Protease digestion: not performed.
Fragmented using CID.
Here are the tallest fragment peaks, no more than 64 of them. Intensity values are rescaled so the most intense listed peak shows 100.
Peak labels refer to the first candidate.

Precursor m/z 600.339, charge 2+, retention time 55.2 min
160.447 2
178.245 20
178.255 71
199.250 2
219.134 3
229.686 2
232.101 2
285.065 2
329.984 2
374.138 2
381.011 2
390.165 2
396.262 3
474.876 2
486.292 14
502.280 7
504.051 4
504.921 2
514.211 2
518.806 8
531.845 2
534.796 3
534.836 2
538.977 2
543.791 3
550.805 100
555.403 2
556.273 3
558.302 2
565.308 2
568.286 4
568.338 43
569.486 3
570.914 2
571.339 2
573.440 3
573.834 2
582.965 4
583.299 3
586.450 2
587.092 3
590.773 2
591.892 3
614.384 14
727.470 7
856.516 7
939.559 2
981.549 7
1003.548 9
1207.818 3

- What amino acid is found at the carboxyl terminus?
  Leucine or isoleucine (L/I).

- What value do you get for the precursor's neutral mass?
  The value is 1198.663 Da, the product of (m/z − 1.00728) and 2.

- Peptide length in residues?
  Its length is 11 residues.

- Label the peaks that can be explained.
  219.134 -> y2 +SL | 486.292 -> y5 +PGI | 614.384 -> y6 +K | 727.470 -> y7 +I | 856.516 -> y8 +E | 1003.548 -> y9 +M[Oxidation] | 502.280 -> y9 2+ | 550.805 -> y10 2+ +P | 981.549 -> b9 | 534.796 -> b10 2+ +S | 518.806 -> y10-CH4SO 2+ | 568.286 -> b5-H2O | 568.338 -> precursor-CH4SO 2+ | 374.138 -> internal PM[Oxidation]E | 396.262 -> internal IKPG

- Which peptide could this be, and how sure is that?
  #1 VPM[Oxidation]EIKPGISL (prob. 99%)

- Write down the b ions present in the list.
  b9 and b10.